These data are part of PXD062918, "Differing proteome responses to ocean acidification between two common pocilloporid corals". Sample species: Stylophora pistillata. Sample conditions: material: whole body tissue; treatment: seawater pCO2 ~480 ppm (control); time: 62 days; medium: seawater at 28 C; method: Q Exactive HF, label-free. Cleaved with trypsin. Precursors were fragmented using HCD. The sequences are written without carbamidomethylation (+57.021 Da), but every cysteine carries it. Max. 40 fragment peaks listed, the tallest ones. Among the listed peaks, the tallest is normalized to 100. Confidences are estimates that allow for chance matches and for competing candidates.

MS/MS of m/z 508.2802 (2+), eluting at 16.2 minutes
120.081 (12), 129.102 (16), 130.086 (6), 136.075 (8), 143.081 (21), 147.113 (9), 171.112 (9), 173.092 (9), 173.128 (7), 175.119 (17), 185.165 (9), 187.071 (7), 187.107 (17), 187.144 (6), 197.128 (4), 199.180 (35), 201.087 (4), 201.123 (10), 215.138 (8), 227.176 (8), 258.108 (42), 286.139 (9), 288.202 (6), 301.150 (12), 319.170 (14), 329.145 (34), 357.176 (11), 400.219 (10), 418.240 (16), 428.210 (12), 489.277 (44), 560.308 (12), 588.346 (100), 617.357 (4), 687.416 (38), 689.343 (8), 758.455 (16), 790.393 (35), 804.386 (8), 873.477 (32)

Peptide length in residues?
The peptide is 11 residues long.

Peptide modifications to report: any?
No, there is none to report.

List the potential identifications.
AADAVVAVGSR - near certain, 99%

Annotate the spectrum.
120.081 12 ?
129.102 16 ?
130.086 6 ?
136.075 8 ?
143.081 21 b2
147.113 9 ?
171.112 9 internal AV
173.092 9 ?
173.128 7 ?
175.119 17 y1
185.165 9 ?
187.071 7 internal AD
187.107 17 ?
187.144 6 ?
197.128 4 ?
199.180 35 ?
201.087 4 ?
201.123 10 ?
215.138 8 ?
227.176 8 ?
258.108 42 b3
286.139 9 internal DAV
288.202 6 ?
301.150 12 a4
319.170 14 y3
329.145 34 b4
357.176 11 internal ADAV
400.219 10 a5
418.240 16 y4
428.210 12 b5
489.277 44 y5
560.308 12 ?
588.346 100 y6
617.357 4 ?
687.416 38 y7
689.343 8 ?
758.455 16 y8
790.393 35 ?
804.386 8 ?
873.477 32 y9

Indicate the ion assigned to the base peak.
mz=588.346; ion=y6; description=the last 6 residues (VAVGSR), charge 1+

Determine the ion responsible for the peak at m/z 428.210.
The signal at m/z 428.210 is annotated b5: the first 5 residues (AADAV), charge 1+.